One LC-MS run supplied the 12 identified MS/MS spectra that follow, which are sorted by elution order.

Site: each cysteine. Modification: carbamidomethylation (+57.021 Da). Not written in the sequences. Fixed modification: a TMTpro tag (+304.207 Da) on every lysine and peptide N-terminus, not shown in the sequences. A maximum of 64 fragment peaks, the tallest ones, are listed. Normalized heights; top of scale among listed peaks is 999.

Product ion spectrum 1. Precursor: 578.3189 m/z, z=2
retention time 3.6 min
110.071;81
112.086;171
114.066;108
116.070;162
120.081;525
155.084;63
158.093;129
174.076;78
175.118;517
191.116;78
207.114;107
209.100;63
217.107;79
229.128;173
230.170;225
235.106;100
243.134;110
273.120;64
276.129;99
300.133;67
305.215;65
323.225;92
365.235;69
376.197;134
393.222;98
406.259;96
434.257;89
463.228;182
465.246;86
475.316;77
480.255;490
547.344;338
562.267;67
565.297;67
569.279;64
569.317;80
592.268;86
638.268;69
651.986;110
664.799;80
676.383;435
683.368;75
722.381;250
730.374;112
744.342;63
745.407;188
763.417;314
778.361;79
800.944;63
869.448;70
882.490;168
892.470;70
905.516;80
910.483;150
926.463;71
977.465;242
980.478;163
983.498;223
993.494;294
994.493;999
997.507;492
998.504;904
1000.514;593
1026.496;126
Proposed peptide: EIESFAR, probability 95%
Chemical formula: C45[13C]7H83N11[15N]2O16
Calculated monoisotopic mass: 1154.6256 Da
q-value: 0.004
Species: Homo sapiens
Stretches of unproven order: none
Peak assignments: immonium R-NH3 at 112.086, immonium F at 120.081, y1-NH3 at 158.093, y1 at 175.118, y2-NH3 at 229.128, tag ion at 305.215, y3-NH3 at 376.197, y3 at 393.222, a1 at 406.259, b1 at 434.257, y4-NH3 at 463.228, y4 at 480.255, b2 at 547.344, prec-H2O²⁺ at 569.317, y5-NH3 at 592.268, b3 at 676.383, y6 at 722.381, b4-H2O at 745.407, b4 at 763.417, a5 at 882.490, b5-H2O at 892.470, b5 at 910.483

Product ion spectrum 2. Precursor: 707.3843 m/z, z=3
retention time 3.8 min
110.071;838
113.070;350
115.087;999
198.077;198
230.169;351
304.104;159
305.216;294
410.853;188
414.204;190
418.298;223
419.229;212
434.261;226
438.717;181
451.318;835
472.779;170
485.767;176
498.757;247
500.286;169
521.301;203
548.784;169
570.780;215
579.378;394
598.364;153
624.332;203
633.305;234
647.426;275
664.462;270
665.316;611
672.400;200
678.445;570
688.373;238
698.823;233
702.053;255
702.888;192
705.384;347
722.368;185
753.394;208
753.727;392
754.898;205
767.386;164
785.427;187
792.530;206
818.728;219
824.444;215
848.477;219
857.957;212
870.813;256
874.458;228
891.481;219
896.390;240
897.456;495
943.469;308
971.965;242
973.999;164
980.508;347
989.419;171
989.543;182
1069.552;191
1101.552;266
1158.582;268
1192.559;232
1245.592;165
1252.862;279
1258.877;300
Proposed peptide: ESPSSVADDHLVQK, probability 99%
Chemical formula: C79[13C]14H152N20[15N]4O31
Calculated monoisotopic mass: 2119.1406 Da
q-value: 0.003
Species: Homo sapiens
Stretches of unproven order: S2-S4, S5-V6, A7-D9
Peak assignments: immonium H at 110.071, tag ion at 305.216, b1 at 434.261, y1 at 451.318, y2 at 579.378, b10²⁺ at 665.316, y3 at 678.445, b4 at 705.384, b6 at 891.481, b9 at 1192.559

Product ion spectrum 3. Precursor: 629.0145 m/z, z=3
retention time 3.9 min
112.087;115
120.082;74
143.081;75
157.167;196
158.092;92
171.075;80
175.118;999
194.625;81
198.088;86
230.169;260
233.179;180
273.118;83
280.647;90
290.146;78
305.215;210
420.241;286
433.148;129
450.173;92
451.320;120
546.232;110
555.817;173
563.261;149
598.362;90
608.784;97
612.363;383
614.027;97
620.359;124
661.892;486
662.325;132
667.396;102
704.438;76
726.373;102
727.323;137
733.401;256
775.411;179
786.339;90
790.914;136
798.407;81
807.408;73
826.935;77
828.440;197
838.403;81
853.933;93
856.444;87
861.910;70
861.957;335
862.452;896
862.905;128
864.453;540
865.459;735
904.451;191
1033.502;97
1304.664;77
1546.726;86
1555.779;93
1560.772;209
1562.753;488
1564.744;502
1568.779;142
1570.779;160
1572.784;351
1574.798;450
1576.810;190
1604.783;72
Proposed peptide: DKEEIVICDR, probability 99%
Chemical formula: C68[13C]14H139N17[15N]4O26S
Calculated monoisotopic mass: 1884.0272 Da
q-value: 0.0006
Species: Homo sapiens
Stretches of unproven order: none
Peak assignments: immonium R-NH3 at 112.087, y1-NH3 at 158.092, y1 at 175.118, y2-NH3 at 273.118, y2 at 290.146, tag ion at 305.215, b1 at 420.241, y3-NH3 at 433.148, y3 at 450.173, y4-NH3 at 546.232, b4²⁺ at 555.817, y4 at 563.261, b5²⁺ at 612.363, b6²⁺ at 661.892, y5 at 662.325, y9²⁺ at 733.401, y6 at 775.411, y7 at 904.451, y8 at 1033.502

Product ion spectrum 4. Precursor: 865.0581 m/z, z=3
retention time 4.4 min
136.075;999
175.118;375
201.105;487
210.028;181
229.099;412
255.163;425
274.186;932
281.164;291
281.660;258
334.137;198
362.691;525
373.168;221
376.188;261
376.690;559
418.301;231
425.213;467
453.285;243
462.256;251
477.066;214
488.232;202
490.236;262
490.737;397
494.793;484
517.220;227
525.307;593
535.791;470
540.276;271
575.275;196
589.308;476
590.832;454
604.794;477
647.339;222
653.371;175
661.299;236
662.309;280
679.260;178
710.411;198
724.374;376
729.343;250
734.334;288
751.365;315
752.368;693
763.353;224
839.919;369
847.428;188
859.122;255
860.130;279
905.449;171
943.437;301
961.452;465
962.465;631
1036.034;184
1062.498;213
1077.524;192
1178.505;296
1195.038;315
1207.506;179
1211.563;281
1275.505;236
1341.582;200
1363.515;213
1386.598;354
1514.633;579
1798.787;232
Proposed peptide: M(ox)HYPMVEYCTPTTSGEDVR, probability 99%
Chemical formula: C104[13C]7H170N26[15N]2O37S3
Calculated monoisotopic mass: 2592.1619 Da
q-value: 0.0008
Species: Homo sapiens
Stretches of unproven order: M1-H2, Y8-C9, P11-T12, G15-D17
Peak assignments: immonium Y at 136.075, y1 at 175.118, internal PM-CO at 201.105, internal PM at 229.099, y2 at 274.186, b3²⁺ at 376.690, b4²⁺ at 425.213, b5²⁺ at 490.737, b2-CH4SO at 525.307, b6²⁺ at 540.276, y5 at 575.275, b2 at 589.308, b7²⁺ at 604.794, y6 at 662.309, a3 at 724.374, b3 at 752.368, y7 at 763.353, y9-H2O at 943.437, y9 at 961.452, b5-H2O at 962.465, y10 at 1062.498, y13 at 1514.633

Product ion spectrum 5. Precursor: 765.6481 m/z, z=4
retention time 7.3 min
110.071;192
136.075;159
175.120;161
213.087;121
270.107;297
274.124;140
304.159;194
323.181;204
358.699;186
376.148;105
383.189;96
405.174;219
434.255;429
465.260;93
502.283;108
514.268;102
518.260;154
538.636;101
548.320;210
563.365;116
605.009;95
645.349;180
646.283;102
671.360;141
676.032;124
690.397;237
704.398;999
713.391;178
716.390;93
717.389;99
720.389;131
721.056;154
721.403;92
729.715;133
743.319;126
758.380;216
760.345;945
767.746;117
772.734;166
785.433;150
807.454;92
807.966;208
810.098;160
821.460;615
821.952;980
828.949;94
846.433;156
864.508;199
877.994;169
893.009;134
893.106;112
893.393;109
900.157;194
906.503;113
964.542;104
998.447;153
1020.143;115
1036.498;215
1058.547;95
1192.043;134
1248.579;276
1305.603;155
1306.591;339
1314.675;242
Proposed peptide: EPNAEVPRPIPHIGPDYIPTEEER, probability 99%
Chemical formula: C130[13C]7H212N34[15N]2O43
Calculated monoisotopic mass: 3058.5685 Da
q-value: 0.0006
Species: Homo sapiens
Stretches of unproven order: P2-N3, E5-V6, P7-I10, P11-H12, P15-D16, P19-E22
Peak assignments: immonium H at 110.071, immonium Y at 136.075, y1 at 175.120, internal PD at 213.087, internal GPD at 270.107, y2 at 304.159, internal PDY at 376.148, internal IGPD at 383.189, b1 at 434.255, b3 at 645.349, b10²⁺ at 704.398, b4 at 716.390, b17³⁺ at 729.715, y6-NH3 at 743.319, y6 at 760.345, b12²⁺ at 821.460, b13²⁺ at 877.994, b14²⁺ at 906.503, y8 at 1036.498, y18²⁺ at 1058.547, y10 at 1248.579, y11 at 1305.603

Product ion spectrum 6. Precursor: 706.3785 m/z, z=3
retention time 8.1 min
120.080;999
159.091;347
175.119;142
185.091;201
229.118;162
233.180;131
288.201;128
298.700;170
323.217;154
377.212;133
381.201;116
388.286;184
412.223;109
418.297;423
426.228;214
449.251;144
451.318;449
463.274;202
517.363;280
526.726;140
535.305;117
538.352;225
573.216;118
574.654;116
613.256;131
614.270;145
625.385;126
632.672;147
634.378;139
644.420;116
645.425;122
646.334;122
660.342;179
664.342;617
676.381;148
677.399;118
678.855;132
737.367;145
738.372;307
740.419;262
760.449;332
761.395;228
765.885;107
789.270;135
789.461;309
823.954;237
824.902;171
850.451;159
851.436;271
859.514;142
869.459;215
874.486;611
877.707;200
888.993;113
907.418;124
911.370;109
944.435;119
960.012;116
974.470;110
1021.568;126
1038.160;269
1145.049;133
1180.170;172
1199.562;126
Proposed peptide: TEEPLFQVEDSSK, probability 99%
Chemical formula: C81[13C]14H151N17[15N]4O32
Calculated monoisotopic mass: 2116.1185 Da
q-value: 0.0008
Species: Homo sapiens
Stretches of unproven order: T1-E2, Q7-V8
Peak assignments: immonium F at 120.080, y5-H2O²⁺ at 426.228, y1 at 451.318, b2 at 535.305, y2 at 538.352, y3 at 625.385, b3-H2O at 646.334, b3 at 664.342, y4 at 740.419, b4 at 761.395, y5-H2O at 851.436, y5 at 869.459, b5 at 874.486, b6 at 1021.568

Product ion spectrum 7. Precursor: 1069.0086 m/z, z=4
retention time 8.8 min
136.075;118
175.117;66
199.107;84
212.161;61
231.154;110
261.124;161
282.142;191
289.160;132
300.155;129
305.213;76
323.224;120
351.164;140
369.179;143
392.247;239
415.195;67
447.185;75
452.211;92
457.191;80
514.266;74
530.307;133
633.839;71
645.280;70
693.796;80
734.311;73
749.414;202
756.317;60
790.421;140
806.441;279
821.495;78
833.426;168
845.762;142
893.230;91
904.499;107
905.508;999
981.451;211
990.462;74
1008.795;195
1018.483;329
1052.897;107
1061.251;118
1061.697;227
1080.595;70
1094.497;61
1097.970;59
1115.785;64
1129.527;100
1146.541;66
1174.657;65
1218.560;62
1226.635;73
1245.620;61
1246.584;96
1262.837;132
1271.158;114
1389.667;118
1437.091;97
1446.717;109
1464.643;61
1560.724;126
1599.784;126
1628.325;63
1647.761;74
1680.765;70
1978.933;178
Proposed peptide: SPPYGVPTTSTPYEGPTEEPFSSGGGGSVQGQSSEQLNR, probability 90%
Chemical formula: C177[13C]7H279N47[15N]2O68
Calculated monoisotopic mass: 4272.0056 Da
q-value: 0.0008
Species: Homo sapiens
Stretches of unproven order: P2-Y4, P7-E14, G15-E19, P20-S22, G27-S28, G31-Q32, S33-E35, Q36-L37
Peak assignments: immonium Y at 136.075, y1 at 175.117, internal PT at 199.107, internal PY at 261.124, y2 at 289.160, internal PTT at 300.155, tag ion at 305.213, b1 at 392.247, internal PPYG at 415.195, internal PYEG at 447.185, internal PTEE at 457.191, internal PPYGV at 514.266, y4 at 530.307, b4 at 749.414, b5 at 806.441, y7 at 833.426, b6 at 905.508, y20-NH3²⁺ at 981.451, y9 at 1018.483, y10-NH3 at 1129.527, y10 at 1146.541, y11 at 1245.620, y25²⁺ at 1246.584, y13 at 1389.667, y14 at 1446.717, y16 at 1560.724, y17 at 1647.761, y20 at 1978.933

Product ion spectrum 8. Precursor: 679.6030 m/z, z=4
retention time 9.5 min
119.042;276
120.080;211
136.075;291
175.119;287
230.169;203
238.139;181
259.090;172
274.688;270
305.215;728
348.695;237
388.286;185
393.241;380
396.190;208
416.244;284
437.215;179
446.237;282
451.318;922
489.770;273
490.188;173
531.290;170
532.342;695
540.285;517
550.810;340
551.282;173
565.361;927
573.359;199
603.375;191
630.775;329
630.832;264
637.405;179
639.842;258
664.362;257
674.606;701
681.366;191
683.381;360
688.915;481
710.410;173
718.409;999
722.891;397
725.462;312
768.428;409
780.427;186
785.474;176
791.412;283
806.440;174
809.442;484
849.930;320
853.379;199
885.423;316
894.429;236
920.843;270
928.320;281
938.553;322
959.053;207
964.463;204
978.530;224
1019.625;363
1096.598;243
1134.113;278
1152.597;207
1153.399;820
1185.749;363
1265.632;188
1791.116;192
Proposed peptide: NIADLM(ox)TQAGVEELESENK, probability 90%
Chemical formula: C102[13C]14H193N25[15N]4O42S
Calculated monoisotopic mass: 2714.3930 Da
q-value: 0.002
Species: Homo sapiens
Stretches of unproven order: N1-I2, L5-M6, T7-E12, E13-E17
Peak assignments: tag ion at 305.215, y1 at 451.318, b2 at 532.342, y2 at 565.361, b3 at 603.375, b4 at 718.409, b6 at 978.530, y7 at 1152.597

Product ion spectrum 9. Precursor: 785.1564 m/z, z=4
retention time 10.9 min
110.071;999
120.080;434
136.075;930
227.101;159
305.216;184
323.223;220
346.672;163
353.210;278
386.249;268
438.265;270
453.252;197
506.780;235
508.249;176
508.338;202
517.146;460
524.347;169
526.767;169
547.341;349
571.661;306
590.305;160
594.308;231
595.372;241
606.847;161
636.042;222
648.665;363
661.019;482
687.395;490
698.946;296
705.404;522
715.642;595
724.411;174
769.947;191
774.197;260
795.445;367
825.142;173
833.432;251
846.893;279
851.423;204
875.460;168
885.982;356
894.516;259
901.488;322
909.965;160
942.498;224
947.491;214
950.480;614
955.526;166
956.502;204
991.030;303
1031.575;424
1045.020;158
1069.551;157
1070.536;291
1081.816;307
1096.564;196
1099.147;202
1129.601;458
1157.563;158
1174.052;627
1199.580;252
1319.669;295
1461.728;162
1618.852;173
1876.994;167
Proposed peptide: LEASYSDSPPGEEDLLVHVAEGSK, probability 90%
Chemical formula: C125[13C]14H219N29[15N]4O48
Calculated monoisotopic mass: 3136.6061 Da
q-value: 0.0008
Species: Homo sapiens
Stretches of unproven order: L1-E2, A3-S4, Y5-D7, P10-V17, G22-K24
Peak assignments: immonium H at 110.071, immonium Y at 136.075, b2 at 547.341, y3 at 595.372, y16³⁺ at 661.019, b4-H2O at 687.395, b4 at 705.404, y4 at 724.411, y5 at 795.445, y6 at 894.516, y15²⁺ at 942.498, y16²⁺ at 991.030, y7 at 1031.575, b7 at 1070.536, b8 at 1157.563

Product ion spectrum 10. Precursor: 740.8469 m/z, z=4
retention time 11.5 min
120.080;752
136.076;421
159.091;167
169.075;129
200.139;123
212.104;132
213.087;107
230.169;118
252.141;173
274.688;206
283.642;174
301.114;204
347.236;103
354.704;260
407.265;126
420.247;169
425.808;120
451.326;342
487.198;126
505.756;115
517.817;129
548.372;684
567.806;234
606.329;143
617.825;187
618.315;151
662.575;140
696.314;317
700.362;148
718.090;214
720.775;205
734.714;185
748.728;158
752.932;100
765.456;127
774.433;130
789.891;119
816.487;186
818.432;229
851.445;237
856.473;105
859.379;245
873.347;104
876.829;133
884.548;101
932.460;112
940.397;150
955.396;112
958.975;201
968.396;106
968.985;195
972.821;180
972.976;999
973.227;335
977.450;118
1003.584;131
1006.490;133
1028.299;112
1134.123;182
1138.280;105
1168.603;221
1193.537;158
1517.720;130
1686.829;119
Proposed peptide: DM(ox)EYFFGENWEEQVQCPK, probability 90%
Chemical formula: C120[13C]14H192N26[15N]4O41S2
Calculated monoisotopic mass: 2959.3654 Da
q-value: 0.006
Species: Homo sapiens
Stretches of unproven order: M2-E3, F5-Q15
Peak assignments: immonium F at 120.080, immonium Y at 136.076, immonium W at 159.091, y2²⁺ at 274.688, internal GEN at 301.114, y3²⁺ at 354.704, b1 at 420.247, y1 at 451.326, y2 at 548.372, b3 at 696.314, b4 at 859.379

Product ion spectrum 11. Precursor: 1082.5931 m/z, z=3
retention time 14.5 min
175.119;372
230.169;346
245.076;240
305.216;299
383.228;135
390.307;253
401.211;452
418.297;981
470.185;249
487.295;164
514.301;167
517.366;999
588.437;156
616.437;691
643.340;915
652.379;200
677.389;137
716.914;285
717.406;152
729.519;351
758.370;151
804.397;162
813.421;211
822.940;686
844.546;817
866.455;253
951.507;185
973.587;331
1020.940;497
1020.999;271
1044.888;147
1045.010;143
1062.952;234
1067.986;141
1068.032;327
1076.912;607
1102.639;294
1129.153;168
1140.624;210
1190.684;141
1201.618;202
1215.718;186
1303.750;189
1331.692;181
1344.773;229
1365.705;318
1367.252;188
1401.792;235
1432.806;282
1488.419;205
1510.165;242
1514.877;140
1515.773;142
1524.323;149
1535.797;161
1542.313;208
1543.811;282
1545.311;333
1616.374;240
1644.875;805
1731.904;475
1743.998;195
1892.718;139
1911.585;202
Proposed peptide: LVVLDEELEGISPDELKDELPER, probability 99%
Chemical formula: C131[13C]14H239N29[15N]4O49
Calculated monoisotopic mass: 3244.7575 Da
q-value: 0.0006
Species: Homo sapiens
Stretches of unproven order: P13-D14, P21-E22
Peak assignments: y1 at 175.119, internal DE at 245.076, tag ion at 305.216, a1 at 390.307, y3 at 401.211, b1 at 418.297, y4 at 514.301, b2 at 517.366, a3 at 588.437, b3 at 616.437, y5 at 643.340, y8²⁺ at 652.379, y9²⁺ at 716.914, b4 at 729.519, y6 at 758.370, y11²⁺ at 822.940, b5 at 844.546, y12²⁺ at 866.455, y14²⁺ at 951.507, b6 at 973.587, prec-NH3³⁺ at 1076.912, b7 at 1102.639, y7 at 1190.684, y18²⁺ at 1201.618, b8 at 1215.718, y8 at 1303.750, b9 at 1344.773, b10 at 1401.792, y9 at 1432.806, b11 at 1514.877, y11 at 1644.875, y12 at 1731.904

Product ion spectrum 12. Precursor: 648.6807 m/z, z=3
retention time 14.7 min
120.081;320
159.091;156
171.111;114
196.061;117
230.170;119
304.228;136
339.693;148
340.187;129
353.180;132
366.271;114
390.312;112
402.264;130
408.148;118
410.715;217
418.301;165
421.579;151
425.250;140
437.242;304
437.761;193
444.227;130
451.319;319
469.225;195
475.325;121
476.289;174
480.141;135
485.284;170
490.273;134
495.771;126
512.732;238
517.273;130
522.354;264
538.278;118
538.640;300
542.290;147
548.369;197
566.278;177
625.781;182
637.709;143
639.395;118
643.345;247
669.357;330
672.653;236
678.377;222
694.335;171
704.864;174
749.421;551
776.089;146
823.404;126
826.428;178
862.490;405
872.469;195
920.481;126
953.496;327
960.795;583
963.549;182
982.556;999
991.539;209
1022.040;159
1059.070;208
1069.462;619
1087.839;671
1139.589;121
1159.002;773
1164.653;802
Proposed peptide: LMEALEPPLEEQQI, probability 90%
Chemical formula: C80[13C]7H143N17[15N]2O28S
Calculated monoisotopic mass: 1943.0246 Da
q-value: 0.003
Species: Homo sapiens
Stretches of unproven order: M2-E3, P7-I14
Peak assignments: b1 at 418.301, b3 at 678.377, b4 at 749.421, b5 at 862.490, y8 at 953.496, a6 at 963.549, b6 at 991.539

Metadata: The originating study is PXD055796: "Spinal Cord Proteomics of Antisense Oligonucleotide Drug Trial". Sample species: Homo sapiens. Conditions of this sample: run type: fraction series; material: spinal cord tissue; extract: high-pH reversed-phase peptide fraction; fraction: 55. Proteins were digested with trypsin. Fragmentation by HCD; spectra measured on Orbitrap Astral.